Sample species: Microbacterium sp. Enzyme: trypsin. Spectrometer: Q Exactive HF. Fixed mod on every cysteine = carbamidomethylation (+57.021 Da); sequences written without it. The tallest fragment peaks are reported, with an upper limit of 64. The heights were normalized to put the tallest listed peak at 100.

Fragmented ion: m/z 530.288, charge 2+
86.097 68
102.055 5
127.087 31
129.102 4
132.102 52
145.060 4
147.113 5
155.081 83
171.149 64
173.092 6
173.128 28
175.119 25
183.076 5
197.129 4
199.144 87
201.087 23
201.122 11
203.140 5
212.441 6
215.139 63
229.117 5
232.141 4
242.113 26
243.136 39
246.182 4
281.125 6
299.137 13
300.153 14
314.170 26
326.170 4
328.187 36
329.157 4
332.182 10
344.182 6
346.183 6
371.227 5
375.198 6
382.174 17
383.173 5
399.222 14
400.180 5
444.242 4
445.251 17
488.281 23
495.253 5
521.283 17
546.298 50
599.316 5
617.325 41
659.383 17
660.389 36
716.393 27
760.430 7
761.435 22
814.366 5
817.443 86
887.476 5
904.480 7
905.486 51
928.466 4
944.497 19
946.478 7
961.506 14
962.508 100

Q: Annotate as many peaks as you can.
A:
175.12  y1 +R
375.20  y3 +AE
488.28  y4 +I
617.33  y5 +E
716.39  y6 +V
817.44  y7 +T
946.48  y8 +E
243.14  b2 +LE
344.18  b3 +T
599.32  y5-18
928.47  y8-18
326.17  b3-18
215.14  a2
521.28  precursor-18^2+
314.17  int. EIA
86.10  imm. L/I
102.06  imm. E

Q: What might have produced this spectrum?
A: LETVEIAER [99%]

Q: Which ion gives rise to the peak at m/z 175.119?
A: The m/z 175.119 peak is y1, meaning the last residue (R), charge 1+.

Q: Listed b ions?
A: b2 and b3.